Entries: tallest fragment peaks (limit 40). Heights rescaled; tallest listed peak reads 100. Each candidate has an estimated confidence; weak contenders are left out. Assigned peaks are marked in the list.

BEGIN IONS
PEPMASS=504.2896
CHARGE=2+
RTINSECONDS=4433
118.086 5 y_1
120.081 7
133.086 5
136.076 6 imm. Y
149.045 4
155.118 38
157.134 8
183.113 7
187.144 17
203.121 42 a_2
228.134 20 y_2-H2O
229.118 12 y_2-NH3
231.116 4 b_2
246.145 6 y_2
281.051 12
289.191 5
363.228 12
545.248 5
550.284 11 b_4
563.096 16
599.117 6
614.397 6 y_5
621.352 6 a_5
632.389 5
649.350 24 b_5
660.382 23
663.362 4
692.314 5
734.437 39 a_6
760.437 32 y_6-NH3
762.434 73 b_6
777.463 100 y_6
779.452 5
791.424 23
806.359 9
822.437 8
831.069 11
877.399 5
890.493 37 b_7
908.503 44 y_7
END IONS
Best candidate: VMYRVIQV
Reliability: 0.99
Modified residues: none
Chemical formula: C46H78N12O11S
Error: +1.3 ppm
Matched intensity: 66%
Backbone bonds with an ion: 7 of 7
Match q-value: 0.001
Protein match: Upstream stimulatory factor 1 (USF1, P22415)
Species: Homo sapiens
Precursor neutral mass: 1006.565 Da

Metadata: Source organism: Homo sapiens. Experimental condition: material: primary tumor tissue (colon); clinical group: colorectal adenocarcinoma; extract: HLA class I peptides (W6/32 immunoprecipitation). The peptides were not produced by a protease digestion step. The experiment used Orbitrap Ascend as its mass spectrometer.